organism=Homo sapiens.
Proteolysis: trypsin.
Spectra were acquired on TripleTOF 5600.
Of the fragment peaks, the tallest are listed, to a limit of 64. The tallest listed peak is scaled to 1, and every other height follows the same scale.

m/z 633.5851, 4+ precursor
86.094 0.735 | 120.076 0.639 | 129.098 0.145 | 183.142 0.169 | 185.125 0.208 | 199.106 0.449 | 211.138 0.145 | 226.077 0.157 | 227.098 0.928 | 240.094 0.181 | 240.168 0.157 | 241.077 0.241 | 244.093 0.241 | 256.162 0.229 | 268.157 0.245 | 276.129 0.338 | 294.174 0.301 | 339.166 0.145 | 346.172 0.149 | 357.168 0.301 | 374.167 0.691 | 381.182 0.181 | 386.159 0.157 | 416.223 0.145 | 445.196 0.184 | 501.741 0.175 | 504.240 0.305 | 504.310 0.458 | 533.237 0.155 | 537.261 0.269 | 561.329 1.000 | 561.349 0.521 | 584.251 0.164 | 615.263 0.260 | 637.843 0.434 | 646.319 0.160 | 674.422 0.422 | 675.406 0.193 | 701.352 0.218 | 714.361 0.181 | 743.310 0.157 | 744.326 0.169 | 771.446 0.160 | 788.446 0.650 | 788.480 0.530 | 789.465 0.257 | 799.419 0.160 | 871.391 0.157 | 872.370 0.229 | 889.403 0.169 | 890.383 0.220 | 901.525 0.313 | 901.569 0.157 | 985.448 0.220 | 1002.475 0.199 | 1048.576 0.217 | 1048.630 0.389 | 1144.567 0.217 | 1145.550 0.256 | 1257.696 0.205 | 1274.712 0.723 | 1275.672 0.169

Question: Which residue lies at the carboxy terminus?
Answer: K, lysine.

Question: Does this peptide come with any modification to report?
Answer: No.

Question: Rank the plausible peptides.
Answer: QDIFQEQLAAIPEFLNIGPLFK
How sure: high
Not ruled out: n/a

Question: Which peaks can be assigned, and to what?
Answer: {"86.094": "immonium L/I", "244.093": "b2", "339.166": "b3-H2O", "504.240": "b4", "504.310": "y4", "533.237": "int FQEQ", "561.349": "y5", "674.422": "y6", "744.326": "b6-NH3", "771.446": "y7-NH3", "788.480": "y7", "871.391": "b7-H2O", "872.370": "b7-NH3", "889.403": "b7", "985.448": "b8-NH3", "1002.475": "b8", "1048.630": "y9", "1144.567": "b10", "1257.696": "y11-NH3", "1274.712": "y11"}

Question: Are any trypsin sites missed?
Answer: None present.

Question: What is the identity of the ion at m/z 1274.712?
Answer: The ion at m/z 1274.712 is y11, corresponding to the last 11 residues (PEFLNIGPLFK), charge 1+.

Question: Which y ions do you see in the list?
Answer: y4, y5, y6, y7, y9 and y11.